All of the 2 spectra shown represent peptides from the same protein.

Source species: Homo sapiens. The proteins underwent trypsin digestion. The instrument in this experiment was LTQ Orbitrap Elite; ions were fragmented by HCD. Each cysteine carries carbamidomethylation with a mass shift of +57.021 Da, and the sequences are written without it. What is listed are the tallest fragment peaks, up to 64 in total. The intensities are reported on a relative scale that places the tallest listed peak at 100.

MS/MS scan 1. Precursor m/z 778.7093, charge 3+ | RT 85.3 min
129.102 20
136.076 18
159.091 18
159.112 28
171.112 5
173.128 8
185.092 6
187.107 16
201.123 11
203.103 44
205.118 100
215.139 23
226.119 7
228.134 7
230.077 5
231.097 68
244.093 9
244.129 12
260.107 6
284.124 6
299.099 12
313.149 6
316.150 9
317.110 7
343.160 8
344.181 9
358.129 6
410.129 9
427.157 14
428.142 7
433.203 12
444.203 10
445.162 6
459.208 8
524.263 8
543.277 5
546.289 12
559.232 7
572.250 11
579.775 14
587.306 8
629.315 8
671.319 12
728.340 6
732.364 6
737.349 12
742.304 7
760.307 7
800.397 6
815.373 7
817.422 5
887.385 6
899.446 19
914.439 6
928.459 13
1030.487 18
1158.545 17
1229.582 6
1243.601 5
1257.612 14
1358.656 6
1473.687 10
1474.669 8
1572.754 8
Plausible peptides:
- TEIDKPSQMQVTDVQDNSISV | 99%
Peak assignments: 205.118 -> y2; 231.097 -> b2; 344.181 -> b3; 459.208 -> b4; 587.306 -> b5; 899.446 -> b8; 1030.487 -> b9; 1158.545 -> b10; 579.775 -> b10(2+); 1257.612 -> b11; 629.315 -> b11(2+); 1358.656 -> b12; 1473.687 -> b13; 737.349 -> b13(2+); 1572.754 -> b14; 187.107 -> y2-18; 671.319 -> b12-17(2+); 728.340 -> b13-18(2+); 203.103 -> a2; 173.128 -> internal-VT-28; 185.092 -> internal-PS; 201.123 -> internal-VT; 228.134 -> internal-QV; 230.077 -> internal-DN; 244.093 -> internal-QD; 244.129 -> internal-DK; 260.107 -> internal-QM; 299.099 -> internal-DNS-18; 313.149 -> internal-PSQ; 316.150 -> internal-VTD; 317.110 -> internal-DNS; 343.160 -> internal-DVQ; 572.250 -> internal-PSQMQ

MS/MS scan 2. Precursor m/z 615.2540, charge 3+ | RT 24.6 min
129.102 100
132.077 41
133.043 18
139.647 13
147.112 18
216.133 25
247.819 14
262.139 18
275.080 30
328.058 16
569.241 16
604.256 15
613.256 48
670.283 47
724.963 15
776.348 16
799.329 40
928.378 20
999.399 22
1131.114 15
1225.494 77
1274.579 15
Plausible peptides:
- NCESKPEAEETCFDK | 99%
Peak assignments: 147.112 -> y1; 262.139 -> y2; 569.241 -> y4; 670.283 -> y5; 799.329 -> y6; 928.378 -> y7; 999.399 -> y8; 1225.494 -> y10; 613.256 -> y10(2+); 275.080 -> b2; 129.102 -> y1-18; 604.256 -> y10-18(2+); 776.348 -> y13-18(2+); 216.133 -> internal-SK; 133.043 -> imm(C(cam))

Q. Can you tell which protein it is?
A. Fibronectin (FN1, P02751).